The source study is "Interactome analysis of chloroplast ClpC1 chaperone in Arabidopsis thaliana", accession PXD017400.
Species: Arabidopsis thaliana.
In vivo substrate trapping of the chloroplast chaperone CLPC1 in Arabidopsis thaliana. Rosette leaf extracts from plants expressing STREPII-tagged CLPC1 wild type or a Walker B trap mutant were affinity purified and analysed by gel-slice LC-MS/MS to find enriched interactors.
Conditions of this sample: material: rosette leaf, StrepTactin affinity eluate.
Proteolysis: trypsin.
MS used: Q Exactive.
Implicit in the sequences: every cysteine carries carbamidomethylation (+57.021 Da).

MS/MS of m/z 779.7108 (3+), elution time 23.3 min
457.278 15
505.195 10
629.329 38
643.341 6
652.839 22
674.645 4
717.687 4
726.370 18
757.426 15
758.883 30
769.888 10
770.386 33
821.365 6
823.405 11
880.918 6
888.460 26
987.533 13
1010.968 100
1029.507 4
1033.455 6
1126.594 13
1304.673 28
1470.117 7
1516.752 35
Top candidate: TSKPYDEPDGPYVMKPVEER - 90%
Modifications: none | Precursor error: +4.7 ppm | Bonds covered: 9 of 19
Identified fragments: 505.195 PYDE internal | 629.329 y5+ | 652.839 y11++ | 757.426 y6+ | 758.883 y13++ | 821.365 b7+ | 823.405 y14++ | 880.918 y15++ | 888.460 y7+ | 987.533 y8+ | 1010.968 y17++ | 1033.455 b9+ | 1304.673 y11+ | 1516.752 y13+